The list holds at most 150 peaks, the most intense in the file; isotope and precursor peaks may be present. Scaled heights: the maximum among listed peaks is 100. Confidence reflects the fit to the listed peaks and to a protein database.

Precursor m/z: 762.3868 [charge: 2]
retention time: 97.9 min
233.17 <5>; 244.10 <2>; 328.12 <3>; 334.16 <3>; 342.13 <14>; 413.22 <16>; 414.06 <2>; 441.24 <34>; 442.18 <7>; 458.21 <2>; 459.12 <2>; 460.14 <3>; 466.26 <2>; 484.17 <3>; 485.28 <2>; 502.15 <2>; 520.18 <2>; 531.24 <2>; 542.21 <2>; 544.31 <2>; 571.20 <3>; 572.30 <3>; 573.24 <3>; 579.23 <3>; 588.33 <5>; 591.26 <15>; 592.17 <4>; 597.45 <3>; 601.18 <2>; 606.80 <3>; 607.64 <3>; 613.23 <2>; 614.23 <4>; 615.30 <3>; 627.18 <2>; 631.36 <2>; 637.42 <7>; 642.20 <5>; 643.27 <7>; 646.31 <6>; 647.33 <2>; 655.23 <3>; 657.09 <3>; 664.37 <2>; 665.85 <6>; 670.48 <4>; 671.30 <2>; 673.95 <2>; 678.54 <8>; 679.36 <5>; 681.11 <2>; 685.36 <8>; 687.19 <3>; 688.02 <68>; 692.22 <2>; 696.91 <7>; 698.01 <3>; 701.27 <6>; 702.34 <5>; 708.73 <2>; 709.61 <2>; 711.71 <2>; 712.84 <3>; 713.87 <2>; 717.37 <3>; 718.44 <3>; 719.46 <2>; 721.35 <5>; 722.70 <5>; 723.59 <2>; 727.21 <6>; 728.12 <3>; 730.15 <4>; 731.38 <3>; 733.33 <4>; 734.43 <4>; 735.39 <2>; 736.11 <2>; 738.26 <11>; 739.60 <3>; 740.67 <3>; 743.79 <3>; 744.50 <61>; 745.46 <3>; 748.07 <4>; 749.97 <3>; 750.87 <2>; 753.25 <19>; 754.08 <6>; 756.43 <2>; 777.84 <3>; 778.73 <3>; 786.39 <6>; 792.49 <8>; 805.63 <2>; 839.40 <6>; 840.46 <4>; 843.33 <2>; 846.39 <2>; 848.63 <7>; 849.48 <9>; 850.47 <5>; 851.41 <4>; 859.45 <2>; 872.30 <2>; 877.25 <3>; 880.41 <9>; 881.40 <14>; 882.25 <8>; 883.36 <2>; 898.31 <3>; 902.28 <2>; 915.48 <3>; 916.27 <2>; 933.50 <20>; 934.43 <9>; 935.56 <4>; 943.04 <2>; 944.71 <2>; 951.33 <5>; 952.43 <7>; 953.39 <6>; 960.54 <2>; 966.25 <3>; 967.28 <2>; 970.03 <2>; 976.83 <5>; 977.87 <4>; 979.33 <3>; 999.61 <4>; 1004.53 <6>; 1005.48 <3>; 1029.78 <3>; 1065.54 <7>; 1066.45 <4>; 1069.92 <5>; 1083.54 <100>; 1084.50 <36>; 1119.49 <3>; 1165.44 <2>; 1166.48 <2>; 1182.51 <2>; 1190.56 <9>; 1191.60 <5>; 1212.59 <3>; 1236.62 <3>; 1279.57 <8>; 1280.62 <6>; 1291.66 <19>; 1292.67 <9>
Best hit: LLDVPFTM[+15.9949]ADATTL (confidence 99%)
Modified residues: oxidation on M8
Formula: C68H110N14O23S
Calculated mass: 1522.7589 Da
Error: +0.1 ppm
Cleavages seen: 9 of 13
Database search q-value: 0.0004
Termini: one end was not made by the enzyme
Stretches of unproven order: L1-D3, P5-F6, T13-L14
Fragment matches: 1083.54 -> y10, 1084.50 -> y10 13C, 441.24 -> b4, 933.50 -> b8, 753.25 -> parent-H2O²⁺, 1291.66 -> b12, 413.22 -> a4, 591.26 -> y6, 342.13 -> b3, 738.26 -> y7, 1292.67 -> b12 13C, 1190.56 -> b11, 934.43 -> b8 13C, 685.36 -> b6, 1279.57 -> y12-H2O, 442.18 -> b4 13C, 1280.62 -> y12-H2O 13C, 1004.53 -> b9, 786.39 -> b7, 839.40 -> y8, 233.17 -> y2, 1191.60 -> b11 13C, 592.17 -> y6 13C, 915.48 -> b8-H2O, 1005.48 -> b9 13C, 1119.49 -> b10, 334.16 -> y3, 1182.51 -> y11

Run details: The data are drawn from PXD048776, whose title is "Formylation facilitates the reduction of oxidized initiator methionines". The sample was obtained from Escherichia coli. Sample details: method: C18 nanoLC, Orbitrap Fusion Lumos, positive mode, DDA CID. Digestion: trypsin. Fragment ions were generated by CID. Low-resolution MS/MS; allow 0.5 m/z on fragment masses.